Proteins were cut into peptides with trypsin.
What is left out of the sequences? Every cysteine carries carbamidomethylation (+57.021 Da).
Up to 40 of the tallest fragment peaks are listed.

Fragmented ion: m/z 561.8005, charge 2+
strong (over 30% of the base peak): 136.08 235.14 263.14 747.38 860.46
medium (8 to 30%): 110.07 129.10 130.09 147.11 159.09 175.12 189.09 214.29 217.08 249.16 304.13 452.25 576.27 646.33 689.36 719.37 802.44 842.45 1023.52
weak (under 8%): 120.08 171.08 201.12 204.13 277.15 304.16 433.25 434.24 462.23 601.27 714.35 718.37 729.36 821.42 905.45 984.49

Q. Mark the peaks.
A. 147.11 [y1+], 452.25 [y4+], 646.33 [y6+], 747.38 [y7+], 860.46 [y8+], 1023.52 [y9+], 263.14 [b2+], 129.10 [y1-H2O+], 130.09 [y1-NH3+], 277.15 [y2-NH3+], 434.24 [y4-H2O+], 729.36 [y7-H2O+], 842.45 [y8-H2O+], 235.14 [a2+], 110.07 [imm H], 120.08 [imm F], 136.08 [imm Y]

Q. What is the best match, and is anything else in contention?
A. VYLTGHTGFK
Estimated confidence: 0.99

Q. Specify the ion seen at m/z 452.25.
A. Identity of m/z 452.25: y4+ - the last 4 residues (TGFK), charge 1+.

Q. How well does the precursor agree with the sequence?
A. Referenced to the computed m/z of 561.8007, the error is -0.4 ppm.

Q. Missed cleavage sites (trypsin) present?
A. There are none.

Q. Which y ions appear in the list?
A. y1, y4, y6, y7, y8 and y9.